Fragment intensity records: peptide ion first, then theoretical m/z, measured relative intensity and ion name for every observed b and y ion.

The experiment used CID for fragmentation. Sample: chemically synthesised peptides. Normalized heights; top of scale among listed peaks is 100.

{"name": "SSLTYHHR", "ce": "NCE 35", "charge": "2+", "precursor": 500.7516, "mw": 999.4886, "msms": [[175.0713,36,"b2"],[175.1190,36,"y1"],[288.1554,11,"b3"],[306.6537,6,"y4 2+"],[312.1779,78,"y2"],[345.1663,4,"b6 2+"],[357.1775,45,"y5 2+"],[389.2031,21,"b4"],[413.6957,100,"b7 2+"],[413.7196,100,"y6 2+"],[449.2368,79,"y3"],[457.2356,43,"y7 2+"],[552.2664,7,"b5"],[612.3001,90,"y4"],[689.3253,30,"b6"],[713.3478,84,"y5"],[826.3842,63,"b7"],[826.4318,63,"y6"],[913.4639,1,"y7"]]}

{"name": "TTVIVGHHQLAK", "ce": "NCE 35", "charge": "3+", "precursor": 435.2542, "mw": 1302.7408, "msms": [[147.1128,1,"y1"],[166.1206,1,"y3 2+"],[203.1026,9,"b2"],[218.1499,1,"y2"],[230.1499,1,"y4 2+"],[298.6794,1,"y5 2+"],[302.1711,1,"b3"],[331.2340,1,"y3"],[354.7056,1,"b7 2+"],[367.2088,1,"y6 2+"],[395.7196,4,"y7 2+"],[415.2551,95,"b4"],[423.2350,9,"b8 2+"],[445.2538,1,"y8 2+"],[459.2926,1,"y4"],[487.2643,1,"b9 2+"],[501.7958,16,"y9 2+"],[514.3235,1,"b5"],[543.8063,1,"b10 2+"],[551.3300,100,"y10 2+"],[571.3450,1,"b6"],[579.3250,1,"b11 2+"],[596.3515,1,"y5"],[601.8538,4,"y11 2+"],[708.4039,1,"b7"],[733.4104,1,"y6"],[790.4318,1,"y7"],[845.4628,1,"b8"],[889.5002,1,"y8"],[973.5214,1,"b9"]]}

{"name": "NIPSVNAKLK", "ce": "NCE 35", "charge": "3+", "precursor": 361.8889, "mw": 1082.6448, "msms": [[130.6021,1,"y2 2+"],[147.1128,1,"y1"],[194.6496,1,"y3 2+"],[228.1343,54,"b2"],[230.1681,1,"y4 2+"],[260.1969,1,"y2"],[287.1896,1,"y5 2+"],[325.1870,1,"b3"],[336.7238,1,"y6 2+"],[380.2398,1,"y7 2+"],[388.2918,1,"y3"],[412.2191,1,"b4"],[412.7349,1,"b8 2+"],[428.7662,100,"y8 2+"],[459.3289,1,"y4"],[469.2769,1,"b9 2+"],[485.3082,2,"y9 2+"],[511.2875,1,"b5"],[573.3719,1,"y5"],[625.3304,1,"b6"],[672.4403,1,"y6"],[696.3675,1,"b7"],[759.4723,1,"y7"],[824.4625,1,"b8"]]}

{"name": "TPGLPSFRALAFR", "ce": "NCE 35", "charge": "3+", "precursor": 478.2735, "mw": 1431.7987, "msms": [[175.1190,1,"y1"],[197.1159,1,"y3 2+"],[199.1077,6,"b2"],[253.6579,1,"y4 2+"],[256.1292,5,"b3"],[289.1765,1,"y5 2+"],[322.1874,1,"y2"],[367.2270,1,"y6 2+"],[369.2133,13,"b4"],[393.2245,1,"y3"],[428.7374,1,"b8 2+"],[440.7612,1,"y7 2+"],[464.2560,3,"b9 2+"],[466.2660,2,"b5"],[484.2773,1,"y8 2+"],[506.3085,1,"y4"],[520.7980,1,"b10 2+"],[532.8036,77,"y9 2+"],[553.2980,1,"b6"],[556.3166,1,"b11 2+"],[577.3456,1,"y5"],[589.3456,12,"y10 2+"],[617.8564,100,"y11 2+"],[629.8508,1,"b12 2+"],[666.3828,15,"y12 2+"],[700.3665,1,"b7"],[856.4676,1,"b8"],[1040.5887,1,"b10"],[1111.6259,1,"b11"]]}

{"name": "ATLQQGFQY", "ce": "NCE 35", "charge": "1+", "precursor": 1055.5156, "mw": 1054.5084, "msms": [[310.1397,1,"y2"],[414.2347,5,"b4"],[457.2082,2,"y3"],[514.2296,2,"y4"],[542.2933,22,"b5"],[599.3148,14,"b6"],[642.2882,45,"y5"],[746.3832,71,"b7"],[770.3468,30,"y6"],[874.4418,100,"b8"],[883.4308,28,"y7"],[984.4785,2,"y8"]]}

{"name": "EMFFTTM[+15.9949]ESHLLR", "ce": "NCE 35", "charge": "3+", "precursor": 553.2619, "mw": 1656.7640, "msms": [[175.1190,2,"y1"],[201.1472,1,"y3 2+"],[261.0904,4,"b2"],[269.6766,3,"y4 2+"],[288.2030,3,"y2"],[313.1927,2,"y5 2+"],[377.7140,3,"y6 2+"],[401.2871,3,"y3"],[408.1588,1,"b3"],[451.2317,27,"y7 2+"],[501.7555,72,"y8 2+"],[538.3460,12,"y4"],[625.8135,100,"y10 2+"],[629.2494,1,"b10 2+"],[656.2748,1,"b5"],[699.3477,46,"y11 2+"],[742.3334,1,"b12 2+"],[754.4206,5,"y6"],[757.3225,1,"b6"],[764.8680,1,"y12 2+"],[901.4560,5,"y7"],[904.3579,1,"b7"],[1002.5037,1,"y8"],[1033.4005,1,"b8"],[1103.5514,1,"y9"],[1370.5756,1,"b11"]]}

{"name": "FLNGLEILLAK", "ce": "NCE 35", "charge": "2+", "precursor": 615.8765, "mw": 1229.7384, "msms": [[218.1499,5,"y2"],[261.1598,21,"b2"],[279.2047,1,"y5 2+"],[331.2340,11,"y3"],[343.7260,1,"y6 2+"],[375.2027,8,"b3"],[400.2680,1,"y7 2+"],[428.7787,1,"y8 2+"],[432.2242,6,"b4"],[444.3181,10,"y4"],[485.8002,9,"y9 2+"],[542.3422,3,"y10 2+"],[545.3082,7,"b5"],[557.4021,11,"y5"],[674.3508,3,"b6"],[686.4447,36,"y6"],[787.4349,3,"b7"],[799.5287,10,"y7"],[856.5502,31,"y8"],[900.5189,8,"b8"],[970.5931,100,"y9"],[1013.6030,7,"b9"],[1083.6772,2,"y10"],[1084.6401,5,"b10"]]}